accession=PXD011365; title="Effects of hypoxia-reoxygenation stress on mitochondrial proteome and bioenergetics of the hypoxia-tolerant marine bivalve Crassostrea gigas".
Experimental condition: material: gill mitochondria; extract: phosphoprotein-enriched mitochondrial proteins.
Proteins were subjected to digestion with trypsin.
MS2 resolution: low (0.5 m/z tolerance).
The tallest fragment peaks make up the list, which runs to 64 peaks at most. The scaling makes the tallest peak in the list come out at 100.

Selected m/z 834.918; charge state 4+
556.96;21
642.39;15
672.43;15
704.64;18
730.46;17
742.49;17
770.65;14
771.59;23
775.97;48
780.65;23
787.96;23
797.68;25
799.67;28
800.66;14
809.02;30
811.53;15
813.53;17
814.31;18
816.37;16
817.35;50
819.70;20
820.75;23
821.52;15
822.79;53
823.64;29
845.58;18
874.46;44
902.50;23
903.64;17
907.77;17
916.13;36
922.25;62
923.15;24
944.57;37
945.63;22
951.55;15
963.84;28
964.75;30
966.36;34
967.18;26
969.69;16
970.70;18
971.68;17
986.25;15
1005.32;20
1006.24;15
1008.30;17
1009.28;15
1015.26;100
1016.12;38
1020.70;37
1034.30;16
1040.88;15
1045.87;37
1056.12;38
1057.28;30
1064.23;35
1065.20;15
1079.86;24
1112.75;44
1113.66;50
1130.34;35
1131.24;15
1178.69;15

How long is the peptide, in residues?
Peptide length = 31 residues.

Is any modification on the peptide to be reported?
No.

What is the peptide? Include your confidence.
1) IASDFADHSEAALAGDKNLLANPINAYLYMK (0.99)

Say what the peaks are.
874.46 (b26+++) | 902.50 (y7) | 903.64 (y7 13C) | 907.77 (b18++) | 944.57 (b9) | 945.63 (b9 13C) | 966.36 (b28+++) | 969.69 (y17++) | 1005.32 (y18++) | 1020.70 (b20++) | 1056.12 (b21++) | 1112.75 (y9)

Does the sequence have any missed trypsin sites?
No cut occurred after K17, so the count is 1.